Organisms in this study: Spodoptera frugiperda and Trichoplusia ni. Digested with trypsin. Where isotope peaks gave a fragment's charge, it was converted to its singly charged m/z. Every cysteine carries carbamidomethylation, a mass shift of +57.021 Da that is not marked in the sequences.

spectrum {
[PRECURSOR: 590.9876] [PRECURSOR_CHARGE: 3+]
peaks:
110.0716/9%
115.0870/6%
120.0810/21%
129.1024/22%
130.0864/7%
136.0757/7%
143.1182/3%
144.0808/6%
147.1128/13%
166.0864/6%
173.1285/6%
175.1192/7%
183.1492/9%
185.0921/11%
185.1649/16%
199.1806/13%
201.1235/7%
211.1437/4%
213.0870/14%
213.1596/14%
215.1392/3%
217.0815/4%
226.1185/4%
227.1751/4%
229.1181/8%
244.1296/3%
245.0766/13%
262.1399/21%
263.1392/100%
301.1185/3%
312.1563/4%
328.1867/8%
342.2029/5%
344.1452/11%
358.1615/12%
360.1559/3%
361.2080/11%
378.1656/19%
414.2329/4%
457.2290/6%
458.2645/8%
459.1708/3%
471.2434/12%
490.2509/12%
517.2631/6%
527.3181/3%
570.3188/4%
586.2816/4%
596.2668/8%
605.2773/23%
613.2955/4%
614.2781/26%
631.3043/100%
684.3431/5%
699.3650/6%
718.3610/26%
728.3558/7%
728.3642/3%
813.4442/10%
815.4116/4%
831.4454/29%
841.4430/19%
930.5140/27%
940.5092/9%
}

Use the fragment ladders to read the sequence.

The precursor m/z of 590.9876 at charge 3+ translates to a neutral mass of 1769.941 Da.

y-ion series, C-terminus onward, starting at 19.018 (water plus a proton):
y1 147.1128: +128.0950 = K
y2 262.1399: +115.0271 = D
y3 361.2080: +99.0681 = V
y4 490.2509: +129.0429 = E
y5 605.2773: +115.0264 = D
y6 718.3610: +113.0837 = L/I
y7 831.4454: +113.0844 = L/I
y8 930.5140: +99.0686 = V
From the end of the y ladder to the whole peptide (MH+): 840.43 = an unread stretch

For the b series, read from the N-terminus and start from a proton (1.007):
b? 517.2631: +516.2558 = an unread stretch
b? 631.3043: +114.0412 = N
b? 728.3558: +97.0515 = P
b? 841.4430: +113.0872 = L/I
b? 940.5092: +99.0662 = V

Partial sequence: [516.2558 Da]NPLVLLDEVDK. L is written for L/I.

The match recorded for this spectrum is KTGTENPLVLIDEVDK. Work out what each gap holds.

KTGTE weighs 516.254, for the gap of 516.2558.
The peptide's calculated mass is 1769.941 Da.

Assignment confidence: near certain, 99%
Marked peaks:
129.10  y1-H2O
130.09  y1-NH3
147.11  y1
183.15  internal PL-CO
185.16  internal LV-CO
199.18  internal LI-CO
201.12  internal ID-CO
211.14  internal PL
213.16  internal LV
217.08  internal DE-CO
227.18  internal LI
229.12  internal ID
244.13  y2-H2O
245.08  internal DE
262.14  y2
342.20  internal LID
344.15  internal DEV
358.16  internal IDE
361.21  y3
457.23  internal IDEV
459.17  internal DEVD
471.24  internal LIDE
490.25  y4
517.26  b5
605.28  y5
613.30  b6-H2O
614.28  b6-NH3
631.30  b6
718.36  y6
728.36  b7
813.44  a8
831.45  y7
841.44  b8
930.51  y8
940.51  b9